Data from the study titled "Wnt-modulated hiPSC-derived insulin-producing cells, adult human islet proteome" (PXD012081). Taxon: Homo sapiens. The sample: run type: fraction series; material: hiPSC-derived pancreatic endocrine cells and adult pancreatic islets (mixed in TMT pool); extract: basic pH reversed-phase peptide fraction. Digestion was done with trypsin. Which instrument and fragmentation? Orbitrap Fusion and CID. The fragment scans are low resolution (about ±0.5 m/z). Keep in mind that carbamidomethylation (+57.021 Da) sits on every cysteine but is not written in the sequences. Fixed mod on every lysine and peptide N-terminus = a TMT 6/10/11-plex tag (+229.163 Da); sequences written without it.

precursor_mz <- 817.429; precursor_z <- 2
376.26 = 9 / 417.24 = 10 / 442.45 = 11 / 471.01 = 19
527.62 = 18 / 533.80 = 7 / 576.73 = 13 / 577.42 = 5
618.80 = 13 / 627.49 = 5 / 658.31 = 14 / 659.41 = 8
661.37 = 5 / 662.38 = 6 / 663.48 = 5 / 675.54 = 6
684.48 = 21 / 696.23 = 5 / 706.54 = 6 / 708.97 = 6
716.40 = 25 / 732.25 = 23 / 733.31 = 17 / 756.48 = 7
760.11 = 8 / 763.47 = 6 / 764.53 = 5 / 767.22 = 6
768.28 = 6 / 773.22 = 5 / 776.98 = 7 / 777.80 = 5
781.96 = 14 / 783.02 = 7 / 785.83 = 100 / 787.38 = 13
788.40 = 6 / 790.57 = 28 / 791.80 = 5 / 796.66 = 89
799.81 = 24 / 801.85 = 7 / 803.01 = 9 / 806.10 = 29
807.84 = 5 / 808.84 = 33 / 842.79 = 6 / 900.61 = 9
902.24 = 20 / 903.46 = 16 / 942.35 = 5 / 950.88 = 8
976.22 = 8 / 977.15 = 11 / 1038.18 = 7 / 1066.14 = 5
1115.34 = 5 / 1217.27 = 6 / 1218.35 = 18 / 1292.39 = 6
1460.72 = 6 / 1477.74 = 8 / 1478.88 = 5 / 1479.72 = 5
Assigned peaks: 417.24 is y3 | 732.25 is y6 | 976.22 is y8 | 658.31 is b4 | 787.38 is b5 | 902.24 is b6 | 659.41 is b4 isotope | 788.40 is b5 isotope
Interpretation: LTVDEDLSDIER (probable)
Matched intensity: 12%; Bonds covered: 4 of 11; Protein: Serine/threonine-protein phosphatase 4 regulatory subunit 4 (PPP4R4, Q6NUP7); Location: 47-58; Measured neutral mass: 1632.843 Da